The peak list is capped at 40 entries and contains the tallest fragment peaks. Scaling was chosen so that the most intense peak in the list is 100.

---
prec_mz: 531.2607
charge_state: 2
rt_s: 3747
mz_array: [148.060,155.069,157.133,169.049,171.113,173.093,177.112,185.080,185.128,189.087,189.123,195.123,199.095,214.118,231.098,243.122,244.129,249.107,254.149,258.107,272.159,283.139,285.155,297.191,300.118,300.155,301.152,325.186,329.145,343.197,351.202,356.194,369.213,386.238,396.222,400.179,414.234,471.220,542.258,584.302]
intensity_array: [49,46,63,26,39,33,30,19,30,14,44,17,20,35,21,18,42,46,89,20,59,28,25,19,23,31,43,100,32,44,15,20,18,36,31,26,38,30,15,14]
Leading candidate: ALDAAAAAASTE
Probability: 0.90
Chemical formula: C43H72N12O19 | Calculated mass: 1060.5037 Da | Precursor mass error: +3.0 ppm | Intensity explained: 35% | Bond coverage: 5 of 11 | Protein: CRAL-TRIO domain-containing protein (CHLRE_07g346350v5, A0A2K3DL03) | Species: Chlamydomonas reinhardtii
Identified fragments: y1 (148.060) | a2 (157.133) | b2 (185.128) | internal-AAA (214.118) | y2-H2O (231.098) | y2 (249.107) | internal-DAA (258.107) | a3 (272.159) | internal-AAAA (285.155) | b3 (300.155) | internal-AAAS (301.152) | internal-DAAA (329.145) | b7 (584.302)

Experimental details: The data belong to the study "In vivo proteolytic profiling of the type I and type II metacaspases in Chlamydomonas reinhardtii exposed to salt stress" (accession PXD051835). Taxon: Chlamydomonas reinhardtii. Sample conditions: material: cells; extract: N-terminal peptides enriched by strong cation exchange; mix: wild type (light label) and metacaspase mutant (heavy label). Cleaved with trypsin. Instrument and fragmentation method: Q Exactive HF, HCD.